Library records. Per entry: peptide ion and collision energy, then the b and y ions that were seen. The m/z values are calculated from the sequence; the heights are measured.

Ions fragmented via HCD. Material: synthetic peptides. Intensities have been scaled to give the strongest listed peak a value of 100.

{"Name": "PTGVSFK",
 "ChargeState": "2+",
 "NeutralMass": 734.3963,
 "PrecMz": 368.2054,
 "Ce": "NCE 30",
 "mz": [147.113,199.108,256.129,294.181,355.198,381.213,442.230,480.282,537.303,638.351],
 "intensity": [29.0,14.0,7.0,30.0,5.0,45.0,6.0,8.0,52.0,100.0],
 "annotation": ["y1","b2","b3","y2","b4","y3","b5","y4","y5","y6"]}

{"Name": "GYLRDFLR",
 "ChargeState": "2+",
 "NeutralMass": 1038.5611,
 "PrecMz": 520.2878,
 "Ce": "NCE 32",
 "mz": [175.119,221.092,288.203,334.176,410.245,435.271,490.277,491.777,550.298,605.304,752.373,865.457],
 "intensity": [100.0,26.0,7.0,5.0,14.0,89.0,14.0,7.0,43.0,81.0,50.0,61.0],
 "annotation": ["y1","b2","y2","b3","y6++","y3","b4","y7++","y4","b5","b6","b7"]}

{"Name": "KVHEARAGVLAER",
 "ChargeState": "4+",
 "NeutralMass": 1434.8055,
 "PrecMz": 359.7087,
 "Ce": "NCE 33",
 "mz": [175.119,188.103,228.171,244.645,304.162,365.230,375.199,396.727,403.555,425.238,436.577,471.778,474.772,488.283,531.314,536.299,604.828,715.410,792.448,849.469],
 "intensity": [38.0,2.0,1.0,2.0,28.0,4.0,100.0,4.0,10.0,21.0,2.0,8.0,15.0,16.0,1.0,12.0,2.0,1.0,5.0,3.0],
 "annotation": ["y1","y3++","b2","y4++","y2","b3","y3","b7++","y11+++","b8++","y12+++","y9++","b9++","y4","b10++","y10++","y11++","y7","b7","b8"]}

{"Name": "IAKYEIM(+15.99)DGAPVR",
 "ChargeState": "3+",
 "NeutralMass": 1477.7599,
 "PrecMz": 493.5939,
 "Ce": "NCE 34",
 "mz": [175.119,185.128,186.124,274.187,303.168,313.223,359.710,371.240,381.184,433.228,437.726,442.277,476.287,490.742,499.299,583.779,605.329,614.326,647.827,683.345,718.413,761.361,874.445,1003.488,1166.551],
 "intensity": [31.0,20.0,21.0,8.0,2.0,4.0,2.0,100.0,6.0,2.0,3.0,23.0,6.0,2.0,85.0,2.0,22.0,75.0,15.0,16.0,12.0,15.0,7.0,7.0,11.0],
 "annotation": ["y1","b2","y3++","y2","b5++","b3","b6++","y3","y7++","b7++","y8++","y4","b4","b8++","y5","y10++","b5","y6","y11++","y12++","b6","y7","y8","y9","y10"]}